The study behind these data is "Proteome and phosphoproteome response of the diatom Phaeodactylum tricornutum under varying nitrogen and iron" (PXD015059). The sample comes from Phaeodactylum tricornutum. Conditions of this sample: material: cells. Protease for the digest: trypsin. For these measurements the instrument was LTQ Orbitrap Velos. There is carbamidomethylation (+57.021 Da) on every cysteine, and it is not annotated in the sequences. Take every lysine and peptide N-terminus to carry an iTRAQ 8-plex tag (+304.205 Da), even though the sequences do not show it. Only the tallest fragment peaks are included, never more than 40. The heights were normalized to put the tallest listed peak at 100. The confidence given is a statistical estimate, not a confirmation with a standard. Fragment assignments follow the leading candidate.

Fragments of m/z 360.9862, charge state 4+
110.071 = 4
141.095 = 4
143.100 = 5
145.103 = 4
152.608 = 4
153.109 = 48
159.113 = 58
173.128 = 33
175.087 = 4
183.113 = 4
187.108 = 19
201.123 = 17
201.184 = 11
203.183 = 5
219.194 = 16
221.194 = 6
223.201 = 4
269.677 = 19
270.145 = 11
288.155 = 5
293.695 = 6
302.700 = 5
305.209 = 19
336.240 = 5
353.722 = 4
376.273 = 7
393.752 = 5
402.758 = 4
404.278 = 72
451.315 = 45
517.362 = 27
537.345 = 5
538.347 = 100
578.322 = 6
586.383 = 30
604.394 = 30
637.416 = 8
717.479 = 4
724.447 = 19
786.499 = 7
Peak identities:
y1+	451.315
y2+	538.347
y2++	269.677
y3+	637.416
y4+	724.447
b1+	404.278
b2+	517.362
b3+	604.394
b4+	717.479
y4-H2O++	353.722
b3-H2O+	586.383
b5-H2O+	786.499
internal-SV-CO	159.113
internal-LS-CO	173.128
internal-LS-H2O	183.113
internal-SV	187.108
internal-LS	201.123
internal-SIS-H2O	270.145
internal-SIS	288.155
tag ion	305.209
Suggested sequence: VLSISVSK [0.99]
Monoisotopic mass: 1439.9173 Da; Error: -1.1 ppm; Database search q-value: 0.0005; Source protein: Eukaryotic translation initiation factor 5A (PHATRDRAFT_17954, B7FR46); Location: 42-49; Precursor neutral mass: 1439.916 Da; Residues whose order the peaks leave open: none